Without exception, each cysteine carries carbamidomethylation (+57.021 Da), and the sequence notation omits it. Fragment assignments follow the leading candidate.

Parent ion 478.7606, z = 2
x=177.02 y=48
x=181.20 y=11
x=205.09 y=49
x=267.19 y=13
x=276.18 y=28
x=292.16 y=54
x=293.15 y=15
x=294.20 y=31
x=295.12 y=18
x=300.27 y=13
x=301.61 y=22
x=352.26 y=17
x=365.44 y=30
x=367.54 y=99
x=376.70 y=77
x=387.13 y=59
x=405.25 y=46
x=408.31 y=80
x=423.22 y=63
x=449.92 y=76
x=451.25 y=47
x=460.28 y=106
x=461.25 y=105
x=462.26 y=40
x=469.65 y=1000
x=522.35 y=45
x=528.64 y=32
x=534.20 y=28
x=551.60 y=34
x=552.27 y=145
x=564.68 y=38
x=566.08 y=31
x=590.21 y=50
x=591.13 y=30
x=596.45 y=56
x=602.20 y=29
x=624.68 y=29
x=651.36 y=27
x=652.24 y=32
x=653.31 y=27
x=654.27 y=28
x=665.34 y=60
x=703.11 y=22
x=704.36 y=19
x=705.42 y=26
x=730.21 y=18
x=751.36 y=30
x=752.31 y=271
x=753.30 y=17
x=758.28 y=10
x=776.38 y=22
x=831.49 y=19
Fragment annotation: y2 +LR(+6.02) (294.20), y3 +E (423.22), y4 +E (552.27), y5 +L (665.34), y6 +S (752.31), y6++ (376.70), b2 +GF (205.09), b3 +S (292.16), b5 +LE (534.20), b7 +EL (776.38), y2-H2O (276.18), b4-H2O (387.13), a2 (177.02), precursor-H2O++ (469.65), y6 isotope (753.30)
Best hit: GFSLEELR(+6.02), secure
Chemical formula: C36[13C]6H67N11O14 | Error: -0.4 ppm | Explained intensity: 59% | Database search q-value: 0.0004 | Residues whose order the peaks leave open: G1-F2

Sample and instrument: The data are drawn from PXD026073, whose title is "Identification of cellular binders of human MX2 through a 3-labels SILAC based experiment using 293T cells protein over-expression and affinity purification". Organism of origin: Homo sapiens. Experimental condition: strain: 293T; material: cell lysate; extract: streptavidin affinity purification. The peptides come from proteins digested with trypsin. The instrument was LTQ Orbitrap Velos. Fragments were measured at unit resolution, so match them within 0.5 m/z.